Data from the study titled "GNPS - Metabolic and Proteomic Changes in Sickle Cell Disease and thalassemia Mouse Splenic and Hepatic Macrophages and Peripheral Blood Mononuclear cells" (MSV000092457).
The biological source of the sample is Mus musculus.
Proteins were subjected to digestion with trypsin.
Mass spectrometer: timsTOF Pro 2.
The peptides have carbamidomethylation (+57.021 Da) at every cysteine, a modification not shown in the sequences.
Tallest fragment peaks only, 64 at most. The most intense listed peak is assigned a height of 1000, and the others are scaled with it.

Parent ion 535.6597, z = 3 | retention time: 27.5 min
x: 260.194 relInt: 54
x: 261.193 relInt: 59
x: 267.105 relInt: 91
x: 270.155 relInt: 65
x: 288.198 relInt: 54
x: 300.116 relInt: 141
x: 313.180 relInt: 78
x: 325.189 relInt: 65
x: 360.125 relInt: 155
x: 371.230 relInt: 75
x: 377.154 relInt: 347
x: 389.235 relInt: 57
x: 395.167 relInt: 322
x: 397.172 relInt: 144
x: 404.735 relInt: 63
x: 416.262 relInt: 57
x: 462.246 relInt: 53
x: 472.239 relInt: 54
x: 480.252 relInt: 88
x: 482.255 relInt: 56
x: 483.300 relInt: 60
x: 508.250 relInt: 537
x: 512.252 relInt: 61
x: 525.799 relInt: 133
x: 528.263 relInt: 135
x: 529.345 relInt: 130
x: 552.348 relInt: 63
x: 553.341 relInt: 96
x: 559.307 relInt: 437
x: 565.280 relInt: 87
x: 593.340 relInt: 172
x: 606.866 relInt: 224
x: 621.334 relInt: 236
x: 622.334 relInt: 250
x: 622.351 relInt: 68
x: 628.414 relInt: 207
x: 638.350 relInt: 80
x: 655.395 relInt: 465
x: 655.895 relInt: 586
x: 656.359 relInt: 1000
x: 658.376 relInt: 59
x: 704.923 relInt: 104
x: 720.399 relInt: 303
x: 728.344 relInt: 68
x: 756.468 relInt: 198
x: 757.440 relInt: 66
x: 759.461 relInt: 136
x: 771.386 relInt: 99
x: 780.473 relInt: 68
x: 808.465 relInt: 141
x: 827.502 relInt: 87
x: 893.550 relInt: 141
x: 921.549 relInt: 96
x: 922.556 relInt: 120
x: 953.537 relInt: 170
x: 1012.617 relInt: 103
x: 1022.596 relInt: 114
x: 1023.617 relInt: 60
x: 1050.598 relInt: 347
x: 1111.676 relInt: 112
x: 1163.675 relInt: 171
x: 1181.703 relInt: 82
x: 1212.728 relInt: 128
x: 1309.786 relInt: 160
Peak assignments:
m/z 260.19: y2
m/z 371.23: y3-H2O
m/z 389.24: y3
m/z 416.26: b8-NH3++
m/z 606.87: y11++
m/z 655.40: y12++
m/z 655.90: y12++ isotope
m/z 704.92: y13++
m/z 757.44: y7
m/z 1012.62: y9
m/z 1111.68: y10
m/z 1212.73: y11
m/z 1309.79: y12
Assignment: VPVPTVVRPSALELK
Conf.: 0.99
Elemental formula: C74H129N19O20; Calculated mass: 1603.9661 Da; Mass error: -5.5 ppm; Share of listed intensity explained: 21%; Bonds covered: 8 of 14; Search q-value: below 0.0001; Protein's organism: Mus musculus; Measured neutral mass: 1603.957 Da; Residues whose order the peaks leave open: V1-P2, V7-R8, P9-L12, L14-K15
Probable second peptide in the scan: HEQILVLDPPSDLK/3 at m/z 535.29, with b2 267.11, b3 395.17, b4 508.25, y5 559.31, b5 621.33, y6 656.36, b6 720.40, y7 771.39